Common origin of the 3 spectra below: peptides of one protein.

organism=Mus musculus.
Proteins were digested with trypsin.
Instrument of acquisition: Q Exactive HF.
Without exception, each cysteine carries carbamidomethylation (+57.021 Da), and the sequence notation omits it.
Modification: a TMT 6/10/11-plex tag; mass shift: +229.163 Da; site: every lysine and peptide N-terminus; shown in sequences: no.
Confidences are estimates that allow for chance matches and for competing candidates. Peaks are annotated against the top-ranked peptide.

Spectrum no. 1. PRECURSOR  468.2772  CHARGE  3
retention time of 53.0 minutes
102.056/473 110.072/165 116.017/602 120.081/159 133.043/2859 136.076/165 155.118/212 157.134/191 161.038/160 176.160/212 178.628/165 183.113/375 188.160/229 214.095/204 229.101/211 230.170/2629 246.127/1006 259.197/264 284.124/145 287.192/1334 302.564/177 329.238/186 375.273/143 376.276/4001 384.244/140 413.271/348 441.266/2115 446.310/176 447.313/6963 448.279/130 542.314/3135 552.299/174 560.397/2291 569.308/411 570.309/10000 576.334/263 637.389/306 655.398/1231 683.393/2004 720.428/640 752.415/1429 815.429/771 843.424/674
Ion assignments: E immonium 102.056 | C(cam) immonium 133.043 | tag ion 230.170 | a1 259.197 | internal-PGE 284.124 | b1 287.192 | y1 376.276 | b2 384.244 | a3 413.271 | b3 441.266 | y2 447.313 | a4 542.314 | b4-H2O 552.299 | y3 560.397 | b4 570.309 | a5 655.398 | b5 683.393 | y4 720.428 | a6 815.429 | b6 843.424
Proposed peptide: GPGELCLAK (confidence 99%)

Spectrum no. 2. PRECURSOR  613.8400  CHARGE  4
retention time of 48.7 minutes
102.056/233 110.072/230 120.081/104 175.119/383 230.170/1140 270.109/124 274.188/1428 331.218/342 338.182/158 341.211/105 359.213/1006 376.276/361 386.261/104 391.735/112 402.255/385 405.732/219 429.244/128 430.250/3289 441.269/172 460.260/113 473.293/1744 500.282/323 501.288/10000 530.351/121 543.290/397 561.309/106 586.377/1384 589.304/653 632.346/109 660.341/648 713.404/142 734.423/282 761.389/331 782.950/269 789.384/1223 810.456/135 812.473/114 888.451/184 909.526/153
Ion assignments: E immonium 102.056 | y1 175.119 | tag ion 230.170 | internal-PGD 270.109 | y2 274.188 | a1 331.218 | b1 359.213 | b2 460.260 | y5 543.290 | a3 561.309 | b3 589.304 | a4 632.346 | b4 660.341 | internal-PKEE 713.404 | y11^2 734.423 | a5 761.389 | y12^2 782.950 | b5 789.384 | internal-PPKEE 810.456 | internal-PKEEV 812.473 | b6 888.451 | internal-PPKEEV 909.526
Proposed peptide: ETEAEVPPKEEVIPGDVR (confidence 99%)

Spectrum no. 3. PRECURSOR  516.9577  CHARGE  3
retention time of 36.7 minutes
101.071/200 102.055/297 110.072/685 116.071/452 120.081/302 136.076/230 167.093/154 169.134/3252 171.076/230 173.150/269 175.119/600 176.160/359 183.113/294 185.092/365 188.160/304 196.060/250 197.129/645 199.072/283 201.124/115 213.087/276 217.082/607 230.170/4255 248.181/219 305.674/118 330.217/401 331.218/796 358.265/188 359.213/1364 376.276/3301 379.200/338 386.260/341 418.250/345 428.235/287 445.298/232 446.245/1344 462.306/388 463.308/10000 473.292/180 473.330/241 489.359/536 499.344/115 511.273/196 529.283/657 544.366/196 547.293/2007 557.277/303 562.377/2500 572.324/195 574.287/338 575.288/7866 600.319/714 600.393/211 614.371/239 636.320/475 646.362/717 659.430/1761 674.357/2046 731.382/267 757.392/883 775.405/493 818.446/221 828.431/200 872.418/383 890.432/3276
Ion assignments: E immonium 102.055 | internal-PV-CO 169.134 | internal-VT-H2O 183.113 | internal-DP-CO 185.092 | internal-PV 197.129 | internal-SE-H2O 199.072 | internal-VT 201.124 | internal-DP 213.087 | internal-SE 217.082 | tag ion 230.170 | y4^2 330.217 | a1 331.218 | y1-H2O 358.265 | b1 359.213 | y1 376.276 | a2 418.250 | b2-H2O 428.235 | y2-H2O 445.298 | b2 446.245 | y2 463.308 | y3-H2O 544.366 | a3 547.293 | b3-H2O 557.277 | y3 562.377 | b3 575.288 | a4 646.362 | y4 659.430 | b4 674.357 | b5-H2O 757.392 | b5 775.405 | b6-H2O 872.418 | b6 890.432
Proposed peptide: ESEVTDPVSK (confidence 99%)

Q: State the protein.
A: Xin actin-binding repeat-containing protein 1 (Xirp1, O70373).

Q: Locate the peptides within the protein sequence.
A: ETEAEVPPKEEVIPGDVR (362-379), ESEVTDPVSK (615-624), GPGELCLAK (800-808).

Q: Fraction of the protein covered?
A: covered=37; length=1129 residues; coverage=3%